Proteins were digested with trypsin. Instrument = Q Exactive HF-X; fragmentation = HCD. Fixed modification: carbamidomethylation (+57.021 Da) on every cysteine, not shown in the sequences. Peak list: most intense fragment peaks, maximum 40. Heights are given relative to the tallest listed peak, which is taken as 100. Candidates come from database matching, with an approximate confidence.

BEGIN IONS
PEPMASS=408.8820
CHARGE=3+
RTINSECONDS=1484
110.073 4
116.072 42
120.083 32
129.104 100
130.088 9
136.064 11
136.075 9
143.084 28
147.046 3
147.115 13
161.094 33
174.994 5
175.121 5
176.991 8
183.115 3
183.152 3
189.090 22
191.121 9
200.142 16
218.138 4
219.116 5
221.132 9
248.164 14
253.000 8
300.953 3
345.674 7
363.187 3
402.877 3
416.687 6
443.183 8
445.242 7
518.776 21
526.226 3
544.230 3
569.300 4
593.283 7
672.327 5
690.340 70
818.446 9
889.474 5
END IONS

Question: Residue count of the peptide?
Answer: The peptide has 11 residues.

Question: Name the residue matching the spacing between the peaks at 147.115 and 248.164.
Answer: The observed gap, 101.049, agrees with the residue mass of threonine (T), 101.048.

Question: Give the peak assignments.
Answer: y1-H2O at 129.104, y6 at 690.340, y2-NH3^2 at 116.072, a2 at 161.094, immonium F at 120.083, b2 at 189.090, y9^2 at 518.776, AK internal at 200.142, y2 at 248.164, y1 at 147.115, FA-CO internal at 191.121, y1-NH3 at 130.088, PSEE internal at 443.183, y6^2 at 345.674, y5 at 593.283, y8^2 at 445.242, y6-H2O at 672.327, FA internal at 219.116, y8 at 889.474, y10^2 at 569.300, PSEET internal at 544.230, prec-H2O^3 at 402.877

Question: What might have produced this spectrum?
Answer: STFAKPSEETK
Assignment confidence: 0.99
Next best: nothing close

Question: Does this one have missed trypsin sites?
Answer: There are none.